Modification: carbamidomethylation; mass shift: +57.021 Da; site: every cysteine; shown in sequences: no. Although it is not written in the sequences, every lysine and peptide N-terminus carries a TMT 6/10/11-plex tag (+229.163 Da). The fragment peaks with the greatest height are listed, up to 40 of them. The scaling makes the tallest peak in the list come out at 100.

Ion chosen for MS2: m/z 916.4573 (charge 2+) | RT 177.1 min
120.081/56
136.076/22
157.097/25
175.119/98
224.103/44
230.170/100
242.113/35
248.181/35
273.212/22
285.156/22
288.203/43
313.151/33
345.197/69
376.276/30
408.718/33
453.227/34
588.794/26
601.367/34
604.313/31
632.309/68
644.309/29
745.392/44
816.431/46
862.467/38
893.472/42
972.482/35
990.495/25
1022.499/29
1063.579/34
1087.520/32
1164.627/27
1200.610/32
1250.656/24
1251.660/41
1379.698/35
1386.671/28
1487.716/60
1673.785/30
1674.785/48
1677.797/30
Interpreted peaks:
mz,ion
120.081,Imm-F
175.119,y1
230.170,tag ion
345.197,b1
453.227,y3
604.313,a4
632.309,b4
745.392,b5
816.431,b6
972.482,b8-H2O
990.495,b8
1087.520,y9
1200.610,y10
1250.656,b10
1379.698,b11
1386.671,y12
1487.716,y13
Sequence: DTGELASSFLEFMR, 0.99
Monoisotopic mass: 1830.9025 Da | Intensity explained: 52% | Order not shown by the fragments: G3-E4, F9-L10, F12-M13

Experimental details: Sample species: Homo sapiens. Sample details: material: lung tissue; clinical group: never-smoker lung adenocarcinoma without EGFR or ALK alteration; extract: tryptic peptides, high-pH reversed-phase fraction, global proteome; fraction: 1. Protein cleavage by trypsin. Mass spectrometer Q Exactive, fragmentation HCD.